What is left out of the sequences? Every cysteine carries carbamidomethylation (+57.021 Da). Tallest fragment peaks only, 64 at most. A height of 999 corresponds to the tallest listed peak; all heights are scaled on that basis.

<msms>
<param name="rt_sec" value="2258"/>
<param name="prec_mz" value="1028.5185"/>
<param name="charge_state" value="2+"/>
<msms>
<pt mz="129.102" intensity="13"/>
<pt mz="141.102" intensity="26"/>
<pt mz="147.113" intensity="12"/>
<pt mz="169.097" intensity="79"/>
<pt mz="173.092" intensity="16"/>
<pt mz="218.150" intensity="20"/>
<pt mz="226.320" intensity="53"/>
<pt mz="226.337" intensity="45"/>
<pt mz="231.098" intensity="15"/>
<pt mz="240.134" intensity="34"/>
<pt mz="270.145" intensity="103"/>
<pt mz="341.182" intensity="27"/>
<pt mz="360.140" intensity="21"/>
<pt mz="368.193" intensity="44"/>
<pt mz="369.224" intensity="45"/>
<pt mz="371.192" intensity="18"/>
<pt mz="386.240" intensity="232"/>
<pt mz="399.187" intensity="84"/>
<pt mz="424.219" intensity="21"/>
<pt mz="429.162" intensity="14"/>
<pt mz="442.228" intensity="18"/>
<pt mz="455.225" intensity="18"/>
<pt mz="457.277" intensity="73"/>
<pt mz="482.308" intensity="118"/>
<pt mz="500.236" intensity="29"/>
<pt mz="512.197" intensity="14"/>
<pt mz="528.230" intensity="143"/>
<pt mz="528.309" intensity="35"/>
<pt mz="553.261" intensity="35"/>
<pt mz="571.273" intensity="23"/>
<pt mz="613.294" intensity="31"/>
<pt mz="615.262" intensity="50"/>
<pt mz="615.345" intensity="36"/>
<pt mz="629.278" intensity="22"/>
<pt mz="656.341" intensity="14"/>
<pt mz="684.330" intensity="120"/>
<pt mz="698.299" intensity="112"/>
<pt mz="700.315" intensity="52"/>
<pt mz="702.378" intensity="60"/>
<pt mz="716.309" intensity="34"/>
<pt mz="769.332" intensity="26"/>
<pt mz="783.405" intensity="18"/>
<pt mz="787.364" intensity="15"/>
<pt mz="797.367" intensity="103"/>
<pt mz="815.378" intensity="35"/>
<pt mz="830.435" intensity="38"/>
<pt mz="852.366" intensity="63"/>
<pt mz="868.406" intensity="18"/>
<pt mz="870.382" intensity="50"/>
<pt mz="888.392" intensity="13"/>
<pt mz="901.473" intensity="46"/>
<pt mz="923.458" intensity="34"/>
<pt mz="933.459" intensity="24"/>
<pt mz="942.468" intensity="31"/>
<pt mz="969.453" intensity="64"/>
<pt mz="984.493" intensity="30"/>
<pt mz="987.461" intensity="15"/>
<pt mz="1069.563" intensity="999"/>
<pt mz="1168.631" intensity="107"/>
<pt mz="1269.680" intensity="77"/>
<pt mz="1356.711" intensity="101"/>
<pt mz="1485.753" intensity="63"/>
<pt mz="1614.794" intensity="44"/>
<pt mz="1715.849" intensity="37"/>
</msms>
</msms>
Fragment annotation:
mz,ion
129.10,y1-H2O
141.10,int(PA-CO)
147.11,y1
169.10,int(PA)
173.09,b2
218.15,y2
231.10,int(TE)
240.13,int(PAA)
270.15,b3
341.18,b4
360.14,int(TEE)
368.19,int(PAAQ)
371.19,int(TPAT)
386.24,y4
399.19,int(PATE)
424.22,b5-H2O
442.23,b5
455.23,int(PAAQS)
457.28,y5
528.23,int(PATEE)
528.31,y6
553.26,b6-H2O
571.27,b6
615.26,int(PATEES)
615.35,y7
700.32,b7
702.38,y8
769.33,b8-H2O
830.44,y9
870.38,b9-H2O
888.39,b9
901.47,y10
933.46,y20-H2O++
942.47,y20++
969.45,b10-H2O
987.46,b10
1069.56,y12
1168.63,y13
1269.68,y14
1356.71,y15
1485.75,y16
1614.79,y17
1715.85,y18
Likeliest peptide: ATPATEESTVPAAQSSAAPAAK
Probability correct: 0.90
PTMs: none; Theoretical neutral mass: 2055.0120 Da; Intensity explained: 76%; Bond coverage: 18 of 21; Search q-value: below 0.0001; From protein: CaM kinase-like vesicle-associated protein (Camkv, Q63092); Location: 437-458; Protein's organism: Rattus norvegicus; Neutral mass: 2055.022 Da

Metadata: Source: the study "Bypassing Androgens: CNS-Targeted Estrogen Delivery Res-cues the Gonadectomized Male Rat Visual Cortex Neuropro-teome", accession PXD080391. Sample from Rattus norvegicus. The sample: strain: Brown Norway; material: visual cortex. The peptides come from proteins digested with trypsin. Spectra from Orbitrap Exploris 480.